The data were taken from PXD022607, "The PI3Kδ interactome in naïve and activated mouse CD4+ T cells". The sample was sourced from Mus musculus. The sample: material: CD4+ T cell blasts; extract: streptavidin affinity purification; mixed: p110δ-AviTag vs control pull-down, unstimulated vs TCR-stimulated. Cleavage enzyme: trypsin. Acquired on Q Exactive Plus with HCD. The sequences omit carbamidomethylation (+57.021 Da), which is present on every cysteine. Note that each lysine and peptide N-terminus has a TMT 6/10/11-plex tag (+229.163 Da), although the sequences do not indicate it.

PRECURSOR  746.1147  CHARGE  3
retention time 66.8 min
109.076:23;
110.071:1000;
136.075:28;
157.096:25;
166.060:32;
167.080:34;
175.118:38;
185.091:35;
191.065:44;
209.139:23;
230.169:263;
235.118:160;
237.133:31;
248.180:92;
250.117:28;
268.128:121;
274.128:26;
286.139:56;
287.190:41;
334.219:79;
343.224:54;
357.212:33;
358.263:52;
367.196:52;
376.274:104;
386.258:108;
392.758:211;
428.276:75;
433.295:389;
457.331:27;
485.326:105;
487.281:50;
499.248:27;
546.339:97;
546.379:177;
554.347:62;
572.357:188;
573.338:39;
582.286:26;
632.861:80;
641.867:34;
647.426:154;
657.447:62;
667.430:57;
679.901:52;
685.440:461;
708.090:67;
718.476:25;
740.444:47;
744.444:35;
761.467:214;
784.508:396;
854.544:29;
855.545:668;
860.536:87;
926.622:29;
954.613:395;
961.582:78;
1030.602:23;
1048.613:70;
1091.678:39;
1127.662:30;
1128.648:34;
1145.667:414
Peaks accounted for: immonium H = 110.071; internal PS-CO = 157.096; internal PS-H2O = 167.080; internal PS = 185.091; internal VH-CO = 209.139; whole tag = 230.169; internal HP = 235.118; internal VH = 237.133; internal PST-H2O = 268.128; internal PST = 286.139; b1 = 287.190; a2 = 358.263; y1 = 376.274; b2 = 386.258; y2 = 433.295; a3 = 457.331; b3 = 485.326; internal PSTVN = 499.248; b9++ = 546.339; y3 = 546.379; b4-H2O = 554.347; b4 = 572.357; y9++ = 573.338; y10-H2O++ = 632.861; y10++ = 641.867; y4 = 647.426; a5 = 657.447; b5-H2O = 667.430; b12-H2O++ = 679.901; b5 = 685.440; prec-NH3+++ = 740.444; y5-NH3 = 744.444; y5 = 761.467; b6 = 784.508; b7 = 855.545; y6 = 860.536; a8 = 926.622; b8 = 954.613; y7 = 961.582; y8-H2O = 1030.602; y8 = 1048.613; b9 = 1091.678; y9-H2O = 1127.662; y9-NH3 = 1128.648; y9 = 1145.667
Candidate: GVVSLVAVHPSTVNTLGK
Confidence in the match: very strong, 99%
PTMs: only the fixed ones
Formula: C95[13C]8H176N24[15N]2O28
Mass error: -6.0 ppm
Intensity explained: 87%
Bonds covered: 17 of 17
From protein: Transcription factor Dp-1 (Tfdp1, Q08639)
Residues: 27-44
Neutral mass: 2235.322 Da
Stretches of unproven order: none